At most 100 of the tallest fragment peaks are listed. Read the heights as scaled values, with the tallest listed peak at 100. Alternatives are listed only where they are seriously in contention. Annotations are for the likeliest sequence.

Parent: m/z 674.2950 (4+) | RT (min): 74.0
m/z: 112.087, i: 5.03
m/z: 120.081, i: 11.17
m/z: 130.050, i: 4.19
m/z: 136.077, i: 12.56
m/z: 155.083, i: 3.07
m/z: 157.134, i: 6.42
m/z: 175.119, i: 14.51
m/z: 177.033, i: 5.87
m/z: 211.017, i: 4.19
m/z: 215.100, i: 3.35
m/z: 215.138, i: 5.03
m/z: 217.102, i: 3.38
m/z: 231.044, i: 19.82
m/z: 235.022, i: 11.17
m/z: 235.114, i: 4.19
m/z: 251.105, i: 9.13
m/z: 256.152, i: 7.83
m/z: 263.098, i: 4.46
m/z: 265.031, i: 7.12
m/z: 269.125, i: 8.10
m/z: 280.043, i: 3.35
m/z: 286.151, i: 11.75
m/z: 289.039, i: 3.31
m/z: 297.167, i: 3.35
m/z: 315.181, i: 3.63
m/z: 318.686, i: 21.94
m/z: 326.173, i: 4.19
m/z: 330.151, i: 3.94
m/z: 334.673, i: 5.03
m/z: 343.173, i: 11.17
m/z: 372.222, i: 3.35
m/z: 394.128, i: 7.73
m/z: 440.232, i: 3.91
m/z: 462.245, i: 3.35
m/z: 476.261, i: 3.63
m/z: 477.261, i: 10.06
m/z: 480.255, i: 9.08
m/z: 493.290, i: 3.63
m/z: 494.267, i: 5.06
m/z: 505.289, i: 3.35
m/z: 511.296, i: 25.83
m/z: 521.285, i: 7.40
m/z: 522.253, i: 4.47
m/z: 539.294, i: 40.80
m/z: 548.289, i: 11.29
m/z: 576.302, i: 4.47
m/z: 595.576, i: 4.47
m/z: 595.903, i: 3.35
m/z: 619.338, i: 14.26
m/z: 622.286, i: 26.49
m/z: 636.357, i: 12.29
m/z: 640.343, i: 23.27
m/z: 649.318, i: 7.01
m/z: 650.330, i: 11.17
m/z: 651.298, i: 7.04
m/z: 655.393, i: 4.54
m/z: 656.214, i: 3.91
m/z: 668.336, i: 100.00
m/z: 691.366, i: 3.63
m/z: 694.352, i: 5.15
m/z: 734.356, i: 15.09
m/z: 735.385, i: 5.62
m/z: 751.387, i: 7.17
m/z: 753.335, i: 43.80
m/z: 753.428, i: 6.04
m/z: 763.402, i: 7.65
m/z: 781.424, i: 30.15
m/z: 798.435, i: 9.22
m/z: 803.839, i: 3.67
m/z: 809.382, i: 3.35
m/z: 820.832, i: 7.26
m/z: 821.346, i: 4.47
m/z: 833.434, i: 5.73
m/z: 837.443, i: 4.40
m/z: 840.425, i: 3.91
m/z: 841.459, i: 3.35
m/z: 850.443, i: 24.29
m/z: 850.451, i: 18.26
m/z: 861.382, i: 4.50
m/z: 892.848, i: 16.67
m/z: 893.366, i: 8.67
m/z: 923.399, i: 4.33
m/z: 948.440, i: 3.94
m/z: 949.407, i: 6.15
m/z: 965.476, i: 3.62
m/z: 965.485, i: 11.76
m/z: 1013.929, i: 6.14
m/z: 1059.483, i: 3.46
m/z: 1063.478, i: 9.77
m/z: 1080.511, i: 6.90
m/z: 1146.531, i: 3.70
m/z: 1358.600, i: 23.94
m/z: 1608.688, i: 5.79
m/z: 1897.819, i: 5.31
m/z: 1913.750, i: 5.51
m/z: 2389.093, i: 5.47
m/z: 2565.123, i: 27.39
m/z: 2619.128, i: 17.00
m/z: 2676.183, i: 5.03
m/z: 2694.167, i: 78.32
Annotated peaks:
175.119: y(1) +R
636.357: y(5)
318.686: y(5)++
751.387: y(6) +D
850.451: y(7) +V
965.476: y(8) +D
1080.511: y(9) +D
622.286: y(10)++ +Y
1358.600: y(11) +D
753.335: y(12)++ +F
1913.750: y(13) +C[Glutathione]
1013.929: y(14)++ +I
2565.123: y(19)
286.151: b(2) +ER
343.173: b(3) +G
440.232: b(4) +P
539.294: b(5) +V
668.336: b(6) +E
334.673: b(6)++
781.424: b(7) +I
477.261: y(3)-NH3
548.289: y(4)-NH3
619.338: y(5)-NH3
734.356: y(6)-NH3
833.434: y(7)-NH3
1063.478: y(9)-NH3
269.125: b(2)-NH3
521.285: b(5)-H2O
650.330: b(6)-H2O
763.402: b(7)-H2O
315.181: a(3)
640.343: a(6)
753.428: a(7)
2694.167: precursor
155.083: int(GP)
326.173: int(PVE)
394.128: int(DYD)
462.245: int(AAYR)
112.087: immonium R-NH3
120.081: immonium F
136.077: immonium Y
Peptide call: ERGPVEIC[Glutathione]FDYDDVDAAYRR
Match confidence: 90%
Modified residues: glutathionylation on C8; Chemical formula: C113H168N32O41S2; Theoretical neutral mass: 2693.1486 Da; Precursor error: +0.8 ppm; Explained intensity: 64%; Cleavages seen: 16 of 19; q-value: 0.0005; Measured neutral mass: 2693.151 Da

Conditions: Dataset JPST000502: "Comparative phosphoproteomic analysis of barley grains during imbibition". Conditions of this sample: organism: Hordeum vulgare; strain: Golden Promise; material: embryo; extract: phosphopeptide enrichment (HAMMOC, titania). Protease: trypsin. Measured on TripleTOF 5600.